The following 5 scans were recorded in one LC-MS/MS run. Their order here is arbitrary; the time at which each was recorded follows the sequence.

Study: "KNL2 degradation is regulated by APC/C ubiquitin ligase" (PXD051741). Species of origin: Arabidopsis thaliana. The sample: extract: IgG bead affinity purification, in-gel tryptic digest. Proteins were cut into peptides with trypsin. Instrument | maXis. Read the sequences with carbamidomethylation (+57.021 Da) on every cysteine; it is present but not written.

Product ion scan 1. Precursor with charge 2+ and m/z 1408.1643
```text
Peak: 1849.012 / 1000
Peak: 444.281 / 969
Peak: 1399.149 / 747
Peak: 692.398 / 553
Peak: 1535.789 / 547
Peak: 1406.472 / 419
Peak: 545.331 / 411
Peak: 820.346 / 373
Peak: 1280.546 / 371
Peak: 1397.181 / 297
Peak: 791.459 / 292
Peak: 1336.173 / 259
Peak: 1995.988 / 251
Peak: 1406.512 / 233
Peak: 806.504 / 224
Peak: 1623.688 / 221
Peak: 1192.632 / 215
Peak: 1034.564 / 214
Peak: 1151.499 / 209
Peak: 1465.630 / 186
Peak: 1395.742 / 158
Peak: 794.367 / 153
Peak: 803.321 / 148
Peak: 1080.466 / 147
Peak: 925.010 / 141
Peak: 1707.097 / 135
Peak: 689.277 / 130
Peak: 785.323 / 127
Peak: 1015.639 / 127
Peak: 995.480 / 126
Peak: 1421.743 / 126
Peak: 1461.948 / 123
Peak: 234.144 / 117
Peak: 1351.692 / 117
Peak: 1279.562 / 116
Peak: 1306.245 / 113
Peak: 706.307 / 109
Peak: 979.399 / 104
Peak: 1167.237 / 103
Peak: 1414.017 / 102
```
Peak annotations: 234.144: y2; 444.281: y4; 545.331: y5; 689.277: b6-NH3; 692.398: y6; 706.307: b6; 791.459: y7; 803.321: b7-NH3; 820.346: b7; 1034.564: y9; 1080.466: b9; 1151.499: b10; 1192.632: y11; 1280.546: b11; 1399.149: precursor-H2O²⁺; 1421.743: y14; 1465.630: b14; 1535.789: y16; 1623.688: b16; 1995.988: y20
Best hit: DTVENFNPYAEGGAGTGTGWVFTPLSK [99%]
RT: 69.5 min

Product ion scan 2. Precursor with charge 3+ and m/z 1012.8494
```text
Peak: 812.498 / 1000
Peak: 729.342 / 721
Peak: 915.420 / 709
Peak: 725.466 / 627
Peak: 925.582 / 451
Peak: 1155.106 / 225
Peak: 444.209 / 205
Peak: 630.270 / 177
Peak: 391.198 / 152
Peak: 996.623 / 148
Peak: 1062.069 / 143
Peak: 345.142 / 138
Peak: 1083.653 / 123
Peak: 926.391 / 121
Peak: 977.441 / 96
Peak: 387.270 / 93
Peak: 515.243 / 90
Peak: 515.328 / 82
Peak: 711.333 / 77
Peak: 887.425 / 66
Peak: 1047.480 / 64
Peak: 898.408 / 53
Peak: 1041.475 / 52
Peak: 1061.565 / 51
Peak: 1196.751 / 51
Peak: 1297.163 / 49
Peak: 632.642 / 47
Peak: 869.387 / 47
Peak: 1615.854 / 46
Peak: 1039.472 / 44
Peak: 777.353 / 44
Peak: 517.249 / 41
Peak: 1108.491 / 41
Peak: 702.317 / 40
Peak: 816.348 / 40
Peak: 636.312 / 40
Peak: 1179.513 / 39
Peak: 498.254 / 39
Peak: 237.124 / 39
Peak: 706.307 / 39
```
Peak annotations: 345.142: b4; 387.270: y3; 444.209: b5; 515.243: b6; 515.328: y4; 630.270: b7; 711.333: b8-H2O; 725.466: y6; 729.342: b8; 812.498: y7; 887.425: a9; 915.420: b9; 925.582: y8; 996.623: y9; 1061.565: y20²⁺; 1083.653: y10; 1196.751: y11; 1297.163: y24²⁺
Best hit: DSAAVADVWPSTSAFDGYLSALSPIQLVR [99%]
RT: 88.6 min

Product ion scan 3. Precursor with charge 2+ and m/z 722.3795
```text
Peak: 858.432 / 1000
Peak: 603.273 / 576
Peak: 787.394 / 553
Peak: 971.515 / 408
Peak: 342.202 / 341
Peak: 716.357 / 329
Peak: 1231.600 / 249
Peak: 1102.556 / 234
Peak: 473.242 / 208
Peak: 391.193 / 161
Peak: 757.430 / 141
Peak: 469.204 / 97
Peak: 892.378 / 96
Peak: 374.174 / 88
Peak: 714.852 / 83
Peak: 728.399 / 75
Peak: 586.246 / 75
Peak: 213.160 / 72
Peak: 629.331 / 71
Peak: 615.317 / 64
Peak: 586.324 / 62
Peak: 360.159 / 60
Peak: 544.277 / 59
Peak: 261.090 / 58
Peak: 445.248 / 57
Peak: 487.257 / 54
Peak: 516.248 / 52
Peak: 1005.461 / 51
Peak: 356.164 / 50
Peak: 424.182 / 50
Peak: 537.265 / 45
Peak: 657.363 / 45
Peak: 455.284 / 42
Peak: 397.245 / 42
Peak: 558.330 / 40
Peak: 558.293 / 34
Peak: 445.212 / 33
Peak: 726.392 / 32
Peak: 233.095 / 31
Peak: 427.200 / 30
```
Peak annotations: 213.160: b2; 233.095: internal EM-CO; 261.090: internal EM; 342.202: b3; 356.164: internal EMI-H2O; 360.159: internal VEM; 374.174: internal EMI; 391.193: y3; 445.212: internal EMIA; 445.248: a4; 473.242: b4; 558.330: a5; 586.246: y5-NH3; 586.324: b5; 603.273: y5; 657.363: b6; 716.357: y6; 728.399: b7; 787.394: y7; 858.432: y8; 971.515: y9; 1102.556: y10; 1231.600: y11
Best hit: LVEMIAALPDSER [99%]
RT: 50.9 min

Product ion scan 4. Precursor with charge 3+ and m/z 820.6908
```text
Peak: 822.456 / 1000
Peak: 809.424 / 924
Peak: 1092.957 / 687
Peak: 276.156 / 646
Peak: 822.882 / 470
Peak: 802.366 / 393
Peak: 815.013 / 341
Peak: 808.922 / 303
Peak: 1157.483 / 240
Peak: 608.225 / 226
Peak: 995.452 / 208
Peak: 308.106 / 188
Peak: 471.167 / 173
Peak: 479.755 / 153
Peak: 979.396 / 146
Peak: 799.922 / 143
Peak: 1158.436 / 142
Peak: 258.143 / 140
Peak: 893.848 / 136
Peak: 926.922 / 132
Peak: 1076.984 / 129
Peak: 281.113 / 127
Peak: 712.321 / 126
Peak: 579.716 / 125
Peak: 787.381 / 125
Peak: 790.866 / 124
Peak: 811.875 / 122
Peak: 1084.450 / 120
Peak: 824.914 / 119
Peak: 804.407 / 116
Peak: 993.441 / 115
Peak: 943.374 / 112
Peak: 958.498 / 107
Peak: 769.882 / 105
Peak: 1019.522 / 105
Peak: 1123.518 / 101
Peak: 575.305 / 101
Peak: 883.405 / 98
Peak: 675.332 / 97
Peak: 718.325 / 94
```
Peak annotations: 258.143: y2-H2O; 276.156: y2; 308.106: b2; 471.167: b3; 479.755: y8²⁺; 575.305: y5; 579.716: b9²⁺; 608.225: b4; 718.325: y18³⁺; 790.866: y13²⁺; 804.407: y7-NH3; 815.013: precursor-NH3³⁺; 883.405: y15²⁺; 893.848: b14²⁺; 926.922: y16²⁺; 943.374: b15²⁺; 958.498: y8; 995.452: y17²⁺; 1076.984: y18²⁺; 1084.450: b18-NH3²⁺; 1092.957: b18²⁺; 1157.483: b19²⁺; 1158.436: b9
Best hit: CFYHSGQYDSQEHFVALDEK [99%]
RT: 36.4 min

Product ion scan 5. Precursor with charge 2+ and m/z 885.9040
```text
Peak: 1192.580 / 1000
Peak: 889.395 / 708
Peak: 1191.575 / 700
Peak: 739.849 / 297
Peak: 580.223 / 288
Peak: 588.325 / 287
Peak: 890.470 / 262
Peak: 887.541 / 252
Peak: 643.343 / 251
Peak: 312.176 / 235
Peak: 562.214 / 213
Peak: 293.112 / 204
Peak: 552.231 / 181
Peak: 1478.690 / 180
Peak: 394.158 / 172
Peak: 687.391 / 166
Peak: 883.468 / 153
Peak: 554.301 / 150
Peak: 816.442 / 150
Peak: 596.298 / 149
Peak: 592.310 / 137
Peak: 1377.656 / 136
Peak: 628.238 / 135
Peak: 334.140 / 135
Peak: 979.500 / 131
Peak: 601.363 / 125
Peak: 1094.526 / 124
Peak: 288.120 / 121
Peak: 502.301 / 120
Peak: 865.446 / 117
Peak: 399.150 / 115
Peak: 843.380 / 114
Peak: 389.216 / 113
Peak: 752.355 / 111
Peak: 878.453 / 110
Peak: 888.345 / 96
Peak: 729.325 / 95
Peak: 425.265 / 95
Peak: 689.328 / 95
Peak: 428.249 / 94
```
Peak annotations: 288.120: internal ETG; 293.112: b2; 312.176: y2; 394.158: b3; 399.150: internal GEPD; 425.265: y3; 552.231: a5; 562.214: b5-H2O; 580.223: b5; 588.325: y4; 596.298: y9²⁺; 687.391: y5; 689.328: y11²⁺; 739.849: y12²⁺; 816.442: y6; 979.500: y7; 1094.526: y8; 1191.575: y9; 1192.580: y9+i; 1377.656: y11; 1478.690: y12
Best hit: YETGEPDYEVYLHR [99%]
RT: 40.6 min